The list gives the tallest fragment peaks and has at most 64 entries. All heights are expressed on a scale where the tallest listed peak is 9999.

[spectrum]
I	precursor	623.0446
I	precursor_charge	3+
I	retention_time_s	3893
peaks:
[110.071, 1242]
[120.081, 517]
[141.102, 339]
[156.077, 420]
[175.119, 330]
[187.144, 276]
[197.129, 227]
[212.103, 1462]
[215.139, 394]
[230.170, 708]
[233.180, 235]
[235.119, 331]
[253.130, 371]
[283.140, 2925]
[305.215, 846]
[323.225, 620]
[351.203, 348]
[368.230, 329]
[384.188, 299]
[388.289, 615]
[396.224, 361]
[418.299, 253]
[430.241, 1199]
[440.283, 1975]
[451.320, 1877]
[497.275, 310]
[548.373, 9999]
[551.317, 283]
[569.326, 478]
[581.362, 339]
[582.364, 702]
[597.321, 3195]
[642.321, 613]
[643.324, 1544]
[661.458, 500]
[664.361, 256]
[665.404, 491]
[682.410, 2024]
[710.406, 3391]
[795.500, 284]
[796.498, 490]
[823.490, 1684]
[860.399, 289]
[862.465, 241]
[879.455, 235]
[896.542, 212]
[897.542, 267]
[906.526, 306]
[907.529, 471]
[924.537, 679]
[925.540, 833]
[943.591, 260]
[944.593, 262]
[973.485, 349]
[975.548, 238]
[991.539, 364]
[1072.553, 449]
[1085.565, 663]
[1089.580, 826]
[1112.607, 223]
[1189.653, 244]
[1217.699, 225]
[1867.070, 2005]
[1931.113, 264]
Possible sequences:
#1 [+304.2071]-YEILTPNAIPK[+304.2071] [0.99]
Matched intensity: 62%
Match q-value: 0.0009
Observed mass: 1866.112 Da
Fragment ions:
451.320 y1
548.373 y2
661.458 y3
943.591 y6
597.321 b2
710.406 b3
823.490 b4
924.537 b5
906.526 b5-18
1189.653 b8-17
440.283 a1
569.326 a2
682.410 a3
795.500 a4
896.542 a5
187.144 internal-LT-28
197.129 internal-LT-18
212.103 internal-PN
215.139 internal-LT
283.140 internal-PNA
384.188 internal-TPNA
396.224 internal-PNAI
305.215 cleaved tag
944.593 y6+i

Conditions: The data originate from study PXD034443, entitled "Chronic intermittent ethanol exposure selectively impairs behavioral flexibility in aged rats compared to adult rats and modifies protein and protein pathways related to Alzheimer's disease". Sample: Rattus norvegicus. Recorded for this sample: material: hippocampus; time: young adult (8 weeks old at start); tmt mix: ethanol gavage and water gavage rats; fraction: 11. The enzyme used for digestion was trypsin. Mass spectrometer used: Q Exactive HF.